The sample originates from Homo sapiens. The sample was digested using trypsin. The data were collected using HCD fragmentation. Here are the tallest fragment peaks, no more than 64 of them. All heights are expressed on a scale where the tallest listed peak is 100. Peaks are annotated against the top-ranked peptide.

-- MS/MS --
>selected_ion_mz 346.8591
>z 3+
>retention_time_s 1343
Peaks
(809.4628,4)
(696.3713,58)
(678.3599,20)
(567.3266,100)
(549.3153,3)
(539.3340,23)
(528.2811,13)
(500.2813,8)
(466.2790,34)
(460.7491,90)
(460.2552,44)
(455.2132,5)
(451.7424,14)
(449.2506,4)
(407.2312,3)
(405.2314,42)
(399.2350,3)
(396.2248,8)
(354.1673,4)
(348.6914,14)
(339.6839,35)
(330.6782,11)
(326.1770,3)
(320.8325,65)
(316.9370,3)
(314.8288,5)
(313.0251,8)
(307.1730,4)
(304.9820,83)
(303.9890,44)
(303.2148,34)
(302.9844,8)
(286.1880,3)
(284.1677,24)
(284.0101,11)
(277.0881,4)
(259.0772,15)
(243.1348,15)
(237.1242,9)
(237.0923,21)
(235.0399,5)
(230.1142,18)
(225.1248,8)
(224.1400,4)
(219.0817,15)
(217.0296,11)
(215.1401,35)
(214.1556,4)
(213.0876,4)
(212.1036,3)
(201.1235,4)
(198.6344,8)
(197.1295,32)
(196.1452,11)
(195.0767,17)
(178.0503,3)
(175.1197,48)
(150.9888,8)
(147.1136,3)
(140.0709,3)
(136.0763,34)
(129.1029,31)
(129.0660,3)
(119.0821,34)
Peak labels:
m/z 175.1197: y1
m/z 303.2148: y2
m/z 466.2790: y3
m/z 567.3266: y4
m/z 284.1677: y4++
m/z 696.3713: y5
m/z 348.6914: y5++
m/z 809.4628: y6
m/z 405.2314: y6++
m/z 230.1142: b2
m/z 286.1880: y2-NH3
m/z 449.2506: y3-NH3
m/z 549.3153: y4-H2O
m/z 678.3599: y5-H2O
m/z 339.6839: y5-H2O++
m/z 396.2248: y6-H2O++
m/z 460.2552: y7-H2O++
m/z 460.7491: y7-NH3++
m/z 212.1036: b2-H2O
m/z 213.0876: b2-NH3
m/z 455.2132: b4-NH3
m/z 215.1401: int LE-CO
m/z 225.1248: int LE-H2O
m/z 243.1348: int LE
m/z 136.0763: Y immonium
Likeliest peptide: TQLETYKR
Confidence: secure, 99%
Other contenders: none found
Error: +4.7 ppm
Share of listed intensity explained: 55%
Bonds covered: 6 of 7
Species: Homo sapiens
Measured neutral mass: 1037.555 Da